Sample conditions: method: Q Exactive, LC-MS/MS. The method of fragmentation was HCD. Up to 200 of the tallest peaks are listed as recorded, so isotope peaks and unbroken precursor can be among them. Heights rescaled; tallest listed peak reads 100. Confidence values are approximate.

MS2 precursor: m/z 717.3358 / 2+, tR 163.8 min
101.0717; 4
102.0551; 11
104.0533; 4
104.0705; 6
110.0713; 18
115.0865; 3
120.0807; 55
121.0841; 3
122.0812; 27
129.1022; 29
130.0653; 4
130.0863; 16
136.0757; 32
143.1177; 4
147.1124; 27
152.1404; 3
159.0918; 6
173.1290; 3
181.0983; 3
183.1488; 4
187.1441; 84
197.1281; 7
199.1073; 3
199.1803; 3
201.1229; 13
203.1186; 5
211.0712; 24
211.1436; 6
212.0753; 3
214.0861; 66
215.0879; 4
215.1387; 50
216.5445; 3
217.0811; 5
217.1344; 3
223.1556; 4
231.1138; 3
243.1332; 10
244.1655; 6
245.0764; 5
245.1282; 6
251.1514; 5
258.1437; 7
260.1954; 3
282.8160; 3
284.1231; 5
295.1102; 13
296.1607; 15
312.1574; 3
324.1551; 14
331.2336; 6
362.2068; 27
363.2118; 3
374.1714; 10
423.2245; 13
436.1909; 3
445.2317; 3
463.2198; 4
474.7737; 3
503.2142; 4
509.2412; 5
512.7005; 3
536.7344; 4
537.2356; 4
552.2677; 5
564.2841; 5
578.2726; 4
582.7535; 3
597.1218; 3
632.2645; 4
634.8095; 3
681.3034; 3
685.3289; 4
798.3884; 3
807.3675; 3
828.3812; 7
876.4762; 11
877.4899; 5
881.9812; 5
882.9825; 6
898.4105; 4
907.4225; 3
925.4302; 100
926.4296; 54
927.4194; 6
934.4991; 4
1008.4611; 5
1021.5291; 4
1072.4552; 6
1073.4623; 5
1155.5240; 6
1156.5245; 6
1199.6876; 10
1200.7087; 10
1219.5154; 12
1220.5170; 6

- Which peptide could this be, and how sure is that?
  - TLFM(+15.99)PFEEFEK	confident, 99%

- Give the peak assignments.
  925.43 y7, 187.14 a2, 120.08 F immonium, 926.43 y7 isotope, 215.14 b2, 129.10 y1-H2O, 147.11 y1, 362.21 b3, 130.09 y1-NH3, 295.11 internal-FM(+15.99), 423.22 y3, 1219.52 y9, 102.06 E immonium, 374.17 internal-PFE, 197.13 b2-H2O, 258.14 y2-H2O, 828.38 y6, 1072.46 y8, 1220.52 y9 isotope, 245.13 internal-PF, 552.27 y4, 1008.46 y8-CH4SO, 509.24 b4, 1073.46 y8 isotope, 503.21 internal-PFEE, 104.05 M immonium, 463.22 y7^2+, 536.73 y8^2+, 537.24 y8^2+ isotope, 907.42 y7-H2O, 217.13 internal-PF-CO, 121.08 F immonium isotope, 681.30 y5, 363.21 b3 isotope